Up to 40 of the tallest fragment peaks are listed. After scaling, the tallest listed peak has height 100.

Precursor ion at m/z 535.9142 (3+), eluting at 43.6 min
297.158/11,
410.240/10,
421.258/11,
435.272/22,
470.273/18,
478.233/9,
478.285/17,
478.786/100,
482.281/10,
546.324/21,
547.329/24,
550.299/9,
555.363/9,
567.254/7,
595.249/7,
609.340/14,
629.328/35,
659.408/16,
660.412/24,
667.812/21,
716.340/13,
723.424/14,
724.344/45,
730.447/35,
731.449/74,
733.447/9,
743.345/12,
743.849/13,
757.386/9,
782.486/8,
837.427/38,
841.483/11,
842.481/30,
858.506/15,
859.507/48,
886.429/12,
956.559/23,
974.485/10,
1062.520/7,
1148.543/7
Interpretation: C[+71.0371]PGESSHIC[+71.0371]DFIR - 99%
Mods: propionamide on C1 and propionamide on C9
Precursor error: +8.2 ppm
Share of listed intensity explained: 20%
Cleavages seen: 8 of 12
Source protein: Palmitoyl-protein thioesterase 1 (PPT1, P50897)
Order taken from the database: G3-E4, F11-R13
What each peak is: 435.27 -> y3, 550.30 -> y4, 667.81 -> y11^2+, 716.34 -> y12^2+, 724.34 -> y5, 837.43 -> y6, 974.49 -> y7, 1148.54 -> y9
Likely co-fragmented peptide: IPQAIAQLSK [z=2] - 410.24 -> b4, 546.32 -> y5, 659.41 -> y6, 730.45 -> y7, 858.51 -> y8

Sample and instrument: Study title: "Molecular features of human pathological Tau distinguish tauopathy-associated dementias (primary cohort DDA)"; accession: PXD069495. Sampled organism(s): Homo sapiens. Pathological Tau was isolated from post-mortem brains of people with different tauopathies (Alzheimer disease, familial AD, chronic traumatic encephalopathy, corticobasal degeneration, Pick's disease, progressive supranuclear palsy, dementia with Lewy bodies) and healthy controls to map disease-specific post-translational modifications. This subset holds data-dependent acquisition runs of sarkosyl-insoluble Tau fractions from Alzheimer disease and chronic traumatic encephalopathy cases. Recorded for this sample: material: cerebral cortex; clinical group: chronic traumatic encephalopathy; extract: sarkosyl-insoluble fraction. The digest was prepared with trypsin. The instrument was timsTOF Pro.